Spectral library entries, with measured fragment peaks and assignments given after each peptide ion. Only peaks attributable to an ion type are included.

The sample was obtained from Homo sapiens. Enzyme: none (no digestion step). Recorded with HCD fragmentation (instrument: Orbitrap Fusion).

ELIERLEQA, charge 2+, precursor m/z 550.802
84.044; 0.33 = immonium E-H2O
86.096; 1.00 = immonium L/I
90.055; 0.09 = y1
101.071; 0.19 = immonium Q
102.055; 0.15 = a1
199.181; 0.11 = int LI-CO
200.103; 0.19 = y2-H2O
201.087; 0.21 = y2-NH3
215.139; 0.60 = a2
218.114; 0.26 = y2
225.124; 0.08 = b2-H2O
227.176; 0.04 = int LI
240.098; 0.06 = int EQ-H2O
243.134; 0.33 = b2
258.109; 0.04 = int EQ
286.151; 0.05 = int ER
330.130; 0.04 = y3-NH3
338.208; 0.11 = b3-H2O
347.157; 0.05 = y3
399.236; 0.11 = int IER
429.738; 0.05 = y7++
433.243; 0.08 = b7-H2O++
467.251; 0.05 = b4-H2O
497.273; 0.15 = b8-H2O++
506.278; 0.26 = b8++
527.295; 0.07 = int RLEQ
528.279; 0.09 = int ERLE
541.797; 0.18 = prec-H2O++
599.316; 0.10 = y5-NH3
613.367; 0.05 = a5
616.342; 0.17 = y5
623.352; 0.21 = b5-H2O
641.363; 0.14 = b5
727.374; 0.05 = y6-H2O
728.359; 0.19 = y6-NH3
736.436; 0.19 = b6-H2O
745.385; 0.49 = y6
754.446; 0.09 = b6
841.442; 0.08 = y7-NH3
855.494; 0.05 = a7
858.468; 0.67 = y7
865.478; 0.56 = b7-H2O
883.490; 0.29 = b7
993.536; 0.09 = b8-H2O
Certainty: very strong

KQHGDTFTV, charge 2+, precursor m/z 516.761
84.044; 0.22 = immonium Q-NH3
84.080; 0.74 = immonium K-NH3
88.039; 0.07 = immonium D
101.070; 0.15 = immonium Q
110.071; 0.36 = immonium H
118.086; 0.50 = y1
120.080; 1.00 = immonium F
195.087; 0.12 = int HG
201.123; 0.15 = y2-H2O
219.133; 0.66 = y2
240.134; 0.11 = b2-NH3
310.113; 0.20 = int HGD
376.210; 0.11 = b3-H2O
394.219; 0.13 = b3
407.695; 0.24 = b7++
411.161; 0.10 = int HGDT
449.213; 0.23 = b8-H2O++
451.237; 0.08 = b4
458.218; 0.57 = b8++
507.747; 0.19 = prec-H2O++
566.266; 0.17 = b5
649.302; 0.16 = b6-H2O
667.314; 0.27 = b6
776.356; 0.10 = y7
796.374; 0.18 = b7-H2O
814.381; 0.66 = b7
897.421; 0.13 = b8-H2O
915.431; 0.12 = b8
Certainty: very strong

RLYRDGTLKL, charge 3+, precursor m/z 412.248
86.096; 0.96 = immonium L/I
112.087; 0.12 = immonium R-NH3
132.102; 0.38 = y1
136.075; 0.16 = immonium Y
242.185; 0.05 = y2-H2O
253.166; 0.06 = b2-NH3
260.197; 0.09 = y2
270.192; 0.12 = b2
295.182; 0.08 = b4++
344.183; 0.09 = b5-NH3++
352.696; 0.34 = b5++
406.244; 0.14 = prec-H2O+++
406.575; 0.26 = prec-NH3+++
422.725; 0.13 = b7-H2O++
431.731; 0.29 = b7++
433.255; 0.12 = b3
488.272; 0.52 = b8++
543.809; 0.10 = b9-NH3++
552.320; 1.00 = b9++
572.330; 0.06 = b4-NH3
687.357; 0.16 = b5-NH3
744.379; 0.09 = b6-NH3
845.428; 0.09 = b7-NH3
958.507; 0.05 = b8-NH3
Certainty: very strong

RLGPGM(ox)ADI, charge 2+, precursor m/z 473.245
86.096; 1.00 = immonium L/I
88.039; 0.05 = immonium D
112.087; 0.06 = immonium R-NH3
132.102; 0.56 = y1
187.071; 0.12 = int AD
229.118; 0.05 = y2-H2O
242.197; 0.05 = a2
247.129; 0.36 = y2
253.166; 0.04 = b2-NH3
270.192; 0.22 = b2
314.665; 0.26 = b6++
318.166; 0.08 = y3
327.214; 0.25 = b3
350.184; 0.12 = b7++
407.697; 0.69 = b8++
441.245; 0.11 = prec-CH4SO++
453.292; 0.11 = a5
464.239; 0.21 = prec-H2O++
481.288; 0.84 = b5
488.181; 0.04 = int PGM(ox)AD
564.325; 0.12 = b6-CH4SO
619.275; 0.05 = y6
628.323; 0.52 = b6
635.363; 0.07 = b7-CH4SO
671.364; 0.18 = a7
676.296; 0.09 = y7
699.359; 0.48 = b7
750.387; 0.37 = b8-CH4SO
814.386; 0.87 = b8
Certainty: very strong

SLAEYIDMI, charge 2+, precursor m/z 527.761
86.096; 1.00 = immonium L/I
88.039; 0.02 = immonium D
104.053; 0.43 = immonium M
132.102; 0.63 = y1
136.076; 0.40 = immonium Y
173.092; 0.03 = int AE-CO
173.128; 0.41 = a2
201.087; 0.14 = int AE
201.123; 0.28 = b2
219.080; 0.10 = int DM-CO
229.118; 0.03 = int ID
247.075; 0.12 = int DM
249.160; 0.08 = int YI-CO
254.150; 0.03 = b3-H2O
263.142; 0.18 = y2
265.118; 0.04 = int EY-CO
272.161; 0.13 = b3
277.155; 0.03 = int YI
293.113; 0.03 = int EY
314.171; 0.02 = int LAE
360.159; 0.04 = y3-H2O
364.150; 0.11 = int AEY
373.208; 0.03 = a4
378.170; 0.09 = y3
383.193; 0.07 = b4-H2O
392.182; 0.10 = int YID
401.203; 0.15 = b4
473.242; 0.02 = y4-H2O
477.235; 0.04 = int LAEY
491.254; 0.04 = y4
518.755; 0.03 = prec-H2O++
519.248; 0.03 = prec-NH3++
521.224; 0.03 = int EYID
536.272; 0.05 = a5
546.256; 0.08 = b5-H2O
564.267; 0.15 = b5
636.306; 0.02 = y5-H2O
654.317; 0.06 = y5
659.340; 0.06 = b6-H2O
677.350; 0.14 = b6
774.367; 0.06 = b7-H2O
792.377; 0.36 = b7
836.384; 0.03 = y7-H2O
854.395; 0.06 = y7
905.407; 0.07 = b8-H2O
923.417; 0.30 = b8
Certainty: very strong